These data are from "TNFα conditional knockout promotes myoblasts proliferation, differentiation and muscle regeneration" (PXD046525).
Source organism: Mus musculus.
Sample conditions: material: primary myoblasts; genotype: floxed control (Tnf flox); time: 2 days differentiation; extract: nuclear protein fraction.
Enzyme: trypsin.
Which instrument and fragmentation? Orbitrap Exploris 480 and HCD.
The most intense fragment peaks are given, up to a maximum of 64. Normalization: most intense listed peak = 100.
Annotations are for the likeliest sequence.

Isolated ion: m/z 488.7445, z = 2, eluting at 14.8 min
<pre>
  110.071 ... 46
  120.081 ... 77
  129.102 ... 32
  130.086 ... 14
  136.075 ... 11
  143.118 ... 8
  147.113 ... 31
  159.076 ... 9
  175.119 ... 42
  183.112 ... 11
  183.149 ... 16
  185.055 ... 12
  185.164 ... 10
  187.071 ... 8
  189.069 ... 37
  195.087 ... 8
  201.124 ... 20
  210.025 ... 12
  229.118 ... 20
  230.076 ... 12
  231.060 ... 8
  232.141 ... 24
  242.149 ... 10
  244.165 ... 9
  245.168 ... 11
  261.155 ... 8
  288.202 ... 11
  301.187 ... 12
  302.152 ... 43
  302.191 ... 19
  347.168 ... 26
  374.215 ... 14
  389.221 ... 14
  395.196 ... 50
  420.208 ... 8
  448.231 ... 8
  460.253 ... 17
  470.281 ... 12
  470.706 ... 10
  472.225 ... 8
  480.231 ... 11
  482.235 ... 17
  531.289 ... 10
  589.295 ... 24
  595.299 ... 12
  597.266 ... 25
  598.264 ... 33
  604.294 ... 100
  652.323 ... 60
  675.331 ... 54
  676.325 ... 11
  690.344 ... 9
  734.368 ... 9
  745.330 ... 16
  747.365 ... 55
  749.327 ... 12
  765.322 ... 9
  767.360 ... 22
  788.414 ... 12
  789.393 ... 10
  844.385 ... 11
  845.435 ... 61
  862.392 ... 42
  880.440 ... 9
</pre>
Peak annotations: 147.113 [y(1) +K] | 420.208 [y(4) +SGE] | 604.294 [y(6) +PS] | 675.331 [y(7) +A] | 788.414 [y(8) +L] | 845.435 [y(9) +G] | 189.069 [b(2) +MG] | 302.152 [b(3) +L] | 129.102 [y(1)-H2O] | 130.086 [y(1)-NH3] | 480.231 [p-NH3 2+] | 242.149 [int(GLA)]
Proposed sequence: MGLAPSSGEK (almost certain, 99%)
Elemental formula: C40H69N11O15S
Calculated mass: 975.4695 Da
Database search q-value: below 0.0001
Organism: Mus musculus